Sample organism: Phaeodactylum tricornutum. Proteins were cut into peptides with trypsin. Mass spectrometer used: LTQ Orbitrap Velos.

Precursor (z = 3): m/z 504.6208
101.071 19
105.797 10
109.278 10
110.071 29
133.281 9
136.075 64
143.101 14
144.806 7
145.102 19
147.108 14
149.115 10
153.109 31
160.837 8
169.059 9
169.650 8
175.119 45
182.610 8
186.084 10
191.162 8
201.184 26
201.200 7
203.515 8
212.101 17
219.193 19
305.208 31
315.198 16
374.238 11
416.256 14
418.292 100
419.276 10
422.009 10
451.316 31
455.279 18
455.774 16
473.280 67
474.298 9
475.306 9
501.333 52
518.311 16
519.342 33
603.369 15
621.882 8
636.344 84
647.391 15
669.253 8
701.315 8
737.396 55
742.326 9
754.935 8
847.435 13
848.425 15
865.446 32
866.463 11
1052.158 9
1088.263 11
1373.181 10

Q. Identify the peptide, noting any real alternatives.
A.
#1 [iTRAQ8plex]-LTQQTYGQIR (0.99)

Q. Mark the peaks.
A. {"immonium Q": 101.07, "immonium Y": 136.08, "y1+": 175.12, "int. GQ": 186.08, "intact tag": 305.21, "y3+": 416.26, "b1+": 418.29, "y4+": 473.28, "b2-H2O+": 501.33, "b2+": 519.34, "y5+": 636.34, "b3+": 647.39, "y6+": 737.40, "y7-H2O+": 847.44, "y7-NH3+": 848.43, "y7+": 865.45}

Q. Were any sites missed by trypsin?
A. The peptide contains none.

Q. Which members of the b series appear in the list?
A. b1, b2 and b3.